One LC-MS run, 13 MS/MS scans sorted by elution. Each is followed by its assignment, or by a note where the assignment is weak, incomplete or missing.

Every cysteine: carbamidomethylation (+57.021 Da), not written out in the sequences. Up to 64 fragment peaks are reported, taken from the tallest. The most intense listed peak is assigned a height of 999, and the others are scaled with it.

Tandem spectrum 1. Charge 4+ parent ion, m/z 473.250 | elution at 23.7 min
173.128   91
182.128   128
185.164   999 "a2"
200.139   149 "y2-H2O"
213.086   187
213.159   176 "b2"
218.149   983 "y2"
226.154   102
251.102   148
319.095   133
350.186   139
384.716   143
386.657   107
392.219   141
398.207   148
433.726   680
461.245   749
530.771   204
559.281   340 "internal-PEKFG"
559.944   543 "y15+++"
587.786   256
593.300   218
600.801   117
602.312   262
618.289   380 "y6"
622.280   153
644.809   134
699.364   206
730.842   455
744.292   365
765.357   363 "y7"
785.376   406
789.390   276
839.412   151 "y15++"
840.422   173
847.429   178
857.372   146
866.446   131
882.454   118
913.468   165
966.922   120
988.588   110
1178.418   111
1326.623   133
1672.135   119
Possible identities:
1. IVTATREPEKFGMPDAK	fairly confident, 90%
Backbone bonds with an ion: 4 of 16 | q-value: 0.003 | Measured neutral mass: 1888.971 Da

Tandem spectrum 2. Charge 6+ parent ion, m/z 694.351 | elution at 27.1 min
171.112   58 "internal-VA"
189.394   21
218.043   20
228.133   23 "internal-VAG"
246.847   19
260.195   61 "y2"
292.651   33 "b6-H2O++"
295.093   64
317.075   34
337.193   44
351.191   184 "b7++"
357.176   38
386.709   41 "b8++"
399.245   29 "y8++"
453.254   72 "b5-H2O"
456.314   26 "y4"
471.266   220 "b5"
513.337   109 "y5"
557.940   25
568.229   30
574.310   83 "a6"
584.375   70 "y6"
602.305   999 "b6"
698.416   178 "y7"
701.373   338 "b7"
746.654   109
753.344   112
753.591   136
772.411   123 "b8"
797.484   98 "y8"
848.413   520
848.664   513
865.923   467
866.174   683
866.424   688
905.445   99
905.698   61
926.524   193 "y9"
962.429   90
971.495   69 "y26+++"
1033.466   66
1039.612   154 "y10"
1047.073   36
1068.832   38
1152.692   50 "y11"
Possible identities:
1. RVAGSMVASGDM(ox)AHATHPNYPERHEPGHLIEVNAGPVLK	fairly confident, 90%
Backbone bonds with an ion: 14 of 38 | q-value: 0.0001 | Organism: Mycolicibacterium smegmatis | Measured neutral mass: 4160.062 Da

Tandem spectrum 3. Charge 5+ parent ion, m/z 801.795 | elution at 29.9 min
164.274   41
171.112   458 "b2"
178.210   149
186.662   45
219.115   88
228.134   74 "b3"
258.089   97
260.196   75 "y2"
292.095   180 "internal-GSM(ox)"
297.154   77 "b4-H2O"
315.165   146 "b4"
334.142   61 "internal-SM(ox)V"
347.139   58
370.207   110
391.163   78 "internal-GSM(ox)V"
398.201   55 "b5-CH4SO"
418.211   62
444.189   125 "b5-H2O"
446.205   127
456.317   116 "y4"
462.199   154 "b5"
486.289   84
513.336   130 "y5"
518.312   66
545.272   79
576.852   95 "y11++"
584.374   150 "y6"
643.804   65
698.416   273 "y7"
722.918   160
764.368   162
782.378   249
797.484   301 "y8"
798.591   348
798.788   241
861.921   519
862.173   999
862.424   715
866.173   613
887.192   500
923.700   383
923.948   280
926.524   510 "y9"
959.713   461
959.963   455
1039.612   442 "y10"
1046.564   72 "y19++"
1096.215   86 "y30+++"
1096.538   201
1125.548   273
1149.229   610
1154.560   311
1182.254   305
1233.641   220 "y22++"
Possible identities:
1. VAGSM(ox)VASGDMAHATHPNYPERHEPGHLIEVNAGPVLK	tentative, 55%
2. VAGSMVASGDM(ox)AHATHPNYPERHEPGHLIEVNAGPVLK	doubtful, 35%
Too few site-determining ions to place the modification firmly.
Organism: Mycolicibacterium smegmatis | Measured neutral mass: 4003.939 Da

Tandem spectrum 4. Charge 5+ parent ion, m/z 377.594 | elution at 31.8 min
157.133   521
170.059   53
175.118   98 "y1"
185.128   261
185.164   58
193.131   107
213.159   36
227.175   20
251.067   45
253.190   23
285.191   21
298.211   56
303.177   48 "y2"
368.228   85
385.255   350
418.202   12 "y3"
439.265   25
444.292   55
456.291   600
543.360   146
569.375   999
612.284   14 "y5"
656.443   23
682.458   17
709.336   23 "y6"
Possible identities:
1. WGLNHLVFHAPGHDQR	fairly confident, 90%
Backbone bonds with an ion: 5 of 15 | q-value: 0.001 | Organism: Mycolicibacterium smegmatis | Measured neutral mass: 1882.934 Da

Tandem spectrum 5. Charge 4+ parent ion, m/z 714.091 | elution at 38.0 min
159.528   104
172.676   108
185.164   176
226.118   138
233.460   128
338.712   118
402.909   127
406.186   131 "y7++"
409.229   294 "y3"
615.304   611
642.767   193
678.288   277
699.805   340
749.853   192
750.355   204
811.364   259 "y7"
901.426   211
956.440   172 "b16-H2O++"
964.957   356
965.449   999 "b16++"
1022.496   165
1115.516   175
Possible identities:
1. EQNIRDDLLTRDEMAELGETDPHR	tentative, 60%
Measured neutral mass: 2852.335 Da

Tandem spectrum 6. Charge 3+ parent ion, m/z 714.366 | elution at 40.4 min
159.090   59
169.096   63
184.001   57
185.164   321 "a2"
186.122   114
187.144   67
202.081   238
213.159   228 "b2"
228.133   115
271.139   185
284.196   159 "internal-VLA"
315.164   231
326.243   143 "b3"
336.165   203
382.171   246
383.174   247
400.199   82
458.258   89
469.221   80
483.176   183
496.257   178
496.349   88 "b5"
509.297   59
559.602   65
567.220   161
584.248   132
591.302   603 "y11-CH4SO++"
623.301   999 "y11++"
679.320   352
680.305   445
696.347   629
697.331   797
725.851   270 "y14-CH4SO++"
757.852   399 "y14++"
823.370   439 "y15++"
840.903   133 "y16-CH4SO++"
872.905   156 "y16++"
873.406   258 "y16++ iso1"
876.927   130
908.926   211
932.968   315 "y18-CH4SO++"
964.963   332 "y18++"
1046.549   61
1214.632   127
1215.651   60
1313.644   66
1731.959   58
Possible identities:
1. IVLAVMPGDPGRDAAVEQM(ox)R	fairly confident, 90%
Backbone bonds with an ion: 6 of 19 | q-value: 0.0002 | Organism: Mycolicibacterium smegmatis | Measured neutral mass: 2140.076 Da

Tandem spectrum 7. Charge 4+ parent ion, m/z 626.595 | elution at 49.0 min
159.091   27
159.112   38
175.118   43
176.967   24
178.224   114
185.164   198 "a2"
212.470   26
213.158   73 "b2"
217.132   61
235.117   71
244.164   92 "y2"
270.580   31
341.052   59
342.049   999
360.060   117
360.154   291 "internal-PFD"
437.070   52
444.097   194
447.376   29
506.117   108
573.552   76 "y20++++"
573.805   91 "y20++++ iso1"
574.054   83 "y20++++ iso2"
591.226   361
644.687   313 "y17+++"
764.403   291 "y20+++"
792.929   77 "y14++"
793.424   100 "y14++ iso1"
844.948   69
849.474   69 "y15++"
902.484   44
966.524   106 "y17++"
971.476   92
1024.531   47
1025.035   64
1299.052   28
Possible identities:
1. LVPFDPHLEEGAEISLDRLKPK	tentative, 60%
Measured neutral mass: 2502.351 Da

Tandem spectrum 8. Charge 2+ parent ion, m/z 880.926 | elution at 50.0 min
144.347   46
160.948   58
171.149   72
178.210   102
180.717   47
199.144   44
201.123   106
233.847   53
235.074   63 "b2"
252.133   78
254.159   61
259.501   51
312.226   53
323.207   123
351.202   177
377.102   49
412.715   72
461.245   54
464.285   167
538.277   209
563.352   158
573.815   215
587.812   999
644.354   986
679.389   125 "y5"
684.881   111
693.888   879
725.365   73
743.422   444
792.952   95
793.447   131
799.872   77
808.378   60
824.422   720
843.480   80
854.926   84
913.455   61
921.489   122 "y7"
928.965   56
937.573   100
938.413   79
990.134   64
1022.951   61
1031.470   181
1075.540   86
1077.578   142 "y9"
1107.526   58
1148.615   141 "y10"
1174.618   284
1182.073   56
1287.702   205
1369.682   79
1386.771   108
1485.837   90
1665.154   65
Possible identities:
1. SM(ox)ASGYAGVQNPLFFR	fairly confident, 90%
Backbone bonds with an ion: 5 of 15 | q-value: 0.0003 | Measured neutral mass: 1759.837 Da

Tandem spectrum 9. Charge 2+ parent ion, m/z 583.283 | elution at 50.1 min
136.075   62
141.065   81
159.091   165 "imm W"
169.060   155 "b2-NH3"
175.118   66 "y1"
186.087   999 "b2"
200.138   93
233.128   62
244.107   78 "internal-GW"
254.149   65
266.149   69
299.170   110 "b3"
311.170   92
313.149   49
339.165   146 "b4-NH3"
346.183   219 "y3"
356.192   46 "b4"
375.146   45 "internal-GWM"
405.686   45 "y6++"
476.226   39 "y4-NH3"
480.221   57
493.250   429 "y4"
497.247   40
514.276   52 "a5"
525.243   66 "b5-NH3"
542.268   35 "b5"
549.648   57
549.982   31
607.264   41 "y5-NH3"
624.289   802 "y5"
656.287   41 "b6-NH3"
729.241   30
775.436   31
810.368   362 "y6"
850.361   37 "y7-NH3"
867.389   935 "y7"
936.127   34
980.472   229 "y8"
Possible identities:
1. ANLGWMFGNR	confident, 99%
Backbone bonds with an ion: 7 of 9 | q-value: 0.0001 | Organism: Mycolicibacterium smegmatis | Measured neutral mass: 1164.551 Da

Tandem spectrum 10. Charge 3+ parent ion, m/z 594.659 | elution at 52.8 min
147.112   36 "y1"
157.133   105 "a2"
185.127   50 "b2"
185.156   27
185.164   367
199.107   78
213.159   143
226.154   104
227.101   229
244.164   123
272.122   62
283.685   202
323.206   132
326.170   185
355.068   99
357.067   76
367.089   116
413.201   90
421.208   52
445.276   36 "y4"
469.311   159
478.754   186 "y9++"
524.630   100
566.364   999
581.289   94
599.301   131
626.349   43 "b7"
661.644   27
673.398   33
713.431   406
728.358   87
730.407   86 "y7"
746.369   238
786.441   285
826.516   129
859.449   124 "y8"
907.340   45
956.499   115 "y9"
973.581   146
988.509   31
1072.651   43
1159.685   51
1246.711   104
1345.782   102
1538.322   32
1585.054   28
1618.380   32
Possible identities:
1. AIAAEIGLSPEDVAGQLK	fairly confident, 90%
Backbone bonds with an ion: 7 of 17 | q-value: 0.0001 | Organism: Mycolicibacterium smegmatis | Measured neutral mass: 1780.955 Da

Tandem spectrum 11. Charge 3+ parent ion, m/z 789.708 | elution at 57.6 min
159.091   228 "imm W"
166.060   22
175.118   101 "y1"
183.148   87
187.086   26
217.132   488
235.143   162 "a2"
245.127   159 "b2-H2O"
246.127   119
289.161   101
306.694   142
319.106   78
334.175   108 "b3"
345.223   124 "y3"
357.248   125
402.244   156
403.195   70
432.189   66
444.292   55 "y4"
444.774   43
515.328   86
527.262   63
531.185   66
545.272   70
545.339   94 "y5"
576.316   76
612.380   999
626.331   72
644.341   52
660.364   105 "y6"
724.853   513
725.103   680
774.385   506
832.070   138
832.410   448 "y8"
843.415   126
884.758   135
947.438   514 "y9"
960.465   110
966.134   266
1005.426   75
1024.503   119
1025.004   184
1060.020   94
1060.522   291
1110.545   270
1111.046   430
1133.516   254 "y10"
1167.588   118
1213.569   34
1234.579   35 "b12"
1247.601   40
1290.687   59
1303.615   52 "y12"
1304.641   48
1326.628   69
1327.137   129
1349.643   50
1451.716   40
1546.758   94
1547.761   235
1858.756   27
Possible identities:
1. YVALGDSQTEGLWDGDDTVGLR	fairly confident, 90%
Backbone bonds with an ion: 10 of 21 | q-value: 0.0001 | Organism: Mycolicibacterium smegmatis | Measured neutral mass: 2366.102 Da
Another precursor seems to contribute: SGLPFGTCLTASYLHPCGTDEFKPILGGR (4+), giving 289.161 -> y3, 402.244 -> y4, 515.328 -> y5, 612.380 -> y6, 1546.758 -> y14

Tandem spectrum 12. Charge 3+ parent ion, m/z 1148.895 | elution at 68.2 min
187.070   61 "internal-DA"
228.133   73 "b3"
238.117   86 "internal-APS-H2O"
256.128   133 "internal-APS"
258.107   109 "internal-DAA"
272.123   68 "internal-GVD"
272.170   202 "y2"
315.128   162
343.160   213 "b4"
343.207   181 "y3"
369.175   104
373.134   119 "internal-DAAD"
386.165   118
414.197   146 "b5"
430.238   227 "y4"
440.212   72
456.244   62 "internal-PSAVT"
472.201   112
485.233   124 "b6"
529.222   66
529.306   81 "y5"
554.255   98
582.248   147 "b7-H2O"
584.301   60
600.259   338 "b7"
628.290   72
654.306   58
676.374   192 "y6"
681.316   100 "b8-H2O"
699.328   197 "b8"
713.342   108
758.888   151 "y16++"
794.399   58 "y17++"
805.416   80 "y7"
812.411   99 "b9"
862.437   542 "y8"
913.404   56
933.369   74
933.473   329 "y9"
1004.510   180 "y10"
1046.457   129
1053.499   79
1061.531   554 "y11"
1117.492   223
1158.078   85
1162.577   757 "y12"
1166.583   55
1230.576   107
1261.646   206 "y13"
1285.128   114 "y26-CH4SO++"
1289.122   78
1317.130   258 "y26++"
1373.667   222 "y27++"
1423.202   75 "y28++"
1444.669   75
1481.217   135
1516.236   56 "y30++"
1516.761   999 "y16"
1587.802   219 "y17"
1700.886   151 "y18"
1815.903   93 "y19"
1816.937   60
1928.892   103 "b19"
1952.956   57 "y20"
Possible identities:
1. AGVDAADVLGFDLM(ox)THDLAPSAVTGAAGEFVSAPR	confident, 99%
Backbone bonds with an ion: 24 of 34 | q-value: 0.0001 | Organism: Mycolicibacterium smegmatis | Measured neutral mass: 3443.663 Da

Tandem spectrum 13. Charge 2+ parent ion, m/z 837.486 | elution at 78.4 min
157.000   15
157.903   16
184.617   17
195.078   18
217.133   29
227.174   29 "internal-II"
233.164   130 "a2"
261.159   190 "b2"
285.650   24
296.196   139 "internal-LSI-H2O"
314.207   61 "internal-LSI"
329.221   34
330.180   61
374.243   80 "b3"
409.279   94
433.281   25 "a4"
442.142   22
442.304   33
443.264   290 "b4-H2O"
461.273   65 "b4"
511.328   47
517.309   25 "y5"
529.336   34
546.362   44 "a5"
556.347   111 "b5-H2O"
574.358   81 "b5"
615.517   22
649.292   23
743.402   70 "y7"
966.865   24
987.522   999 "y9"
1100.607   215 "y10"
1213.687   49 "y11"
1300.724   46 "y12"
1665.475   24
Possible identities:
1. LFLSIIPFPEISAAR	confident, 99%
Backbone bonds with an ion: 7 of 14 | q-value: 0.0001 | Organism: Mycolicibacterium smegmatis | Measured neutral mass: 1672.957 Da

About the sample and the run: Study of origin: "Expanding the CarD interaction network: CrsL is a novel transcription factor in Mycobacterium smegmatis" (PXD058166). Taxon: Mycolicibacterium smegmatis. Anti-FLAG M2 resin immunoprecipitation from lysates, elution with 3x FLAG peptide, tryptic digestion; nanoLC on Acclaim PepMap100 50 cm column coupled to Orbitrap Fusion Lumos, label-free. Experimental condition: material: cells; genotype: ApeB-FLAG; treatment: anhydrotetracycline induction; dose: 10 ng/mL anhydrotetracycline; time: stationary phase (24 h); medium: Middlebrook 7H9 with 0.2% glycerol and 0.05% Tween 80; extract: anti-FLAG immunoprecipitation eluate. Digestion enzyme: trypsin. The fragmentation method was HCD, and the measurements were made on Orbitrap Fusion Lumos.